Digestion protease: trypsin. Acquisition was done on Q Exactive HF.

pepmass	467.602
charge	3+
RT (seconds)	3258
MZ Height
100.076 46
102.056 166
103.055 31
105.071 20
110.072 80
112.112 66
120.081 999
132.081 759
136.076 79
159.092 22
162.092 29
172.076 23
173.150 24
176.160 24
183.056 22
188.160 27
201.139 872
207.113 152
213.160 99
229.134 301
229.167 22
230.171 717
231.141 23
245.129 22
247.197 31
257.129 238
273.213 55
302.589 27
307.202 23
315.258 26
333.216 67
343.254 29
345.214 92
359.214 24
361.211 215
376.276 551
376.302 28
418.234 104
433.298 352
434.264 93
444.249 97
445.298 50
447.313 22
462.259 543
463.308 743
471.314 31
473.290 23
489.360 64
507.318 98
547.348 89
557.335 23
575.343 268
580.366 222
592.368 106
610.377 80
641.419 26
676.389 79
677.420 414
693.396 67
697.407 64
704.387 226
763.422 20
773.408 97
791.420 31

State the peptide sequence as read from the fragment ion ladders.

Precursor m/z = 467.602, charge = 3+, neutral mass = 1399.784 Da.

Here is the y series, read from the C-terminus and starting from water plus a proton (19.018):
y1 376.276: +357.258 = K(+229.16)
y2 463.308: +87.032 = S
y3 610.377: +147.069 = F
y4 697.407: +87.030 = S
How far from the last y ion to MH+? 703.38 = a gap of unknown composition

b fragments, read from the N-terminus, starting with one proton (1.007):
b1 361.211: +360.204 = M with the terminal +229.16
b2 462.259: +101.048 = T
b3 575.343: +113.084 = L/I
b4 704.387: +129.044 = E
b5 791.420: +87.033 = S
Subtracting water and the last b ion from MH+: 591.36 = a gap of unknown composition

Answer: the peptide is (tmt)-MTLESFSK(tmt), with calculated mass 1399.779 Da. The masses do not tell L from I, so that choice is not read from the ladders.

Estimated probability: 0.99
Fragment ions: immonium E at 102.056; immonium F at 120.081; cleaved tag at 230.171; a1 at 333.216; b1 at 361.211; y1 at 376.276; a2 at 434.264; b2-H2O at 444.249; y2-H2O at 445.298; b2 at 462.259; y2 at 463.308; a3 at 547.348; b3-H2O at 557.335; b3 at 575.343; y3-H2O at 592.368; y3 at 610.377; a4 at 676.389; y4 at 697.407; b4 at 704.387; a5 at 763.422; b5-H2O at 773.408; b5 at 791.420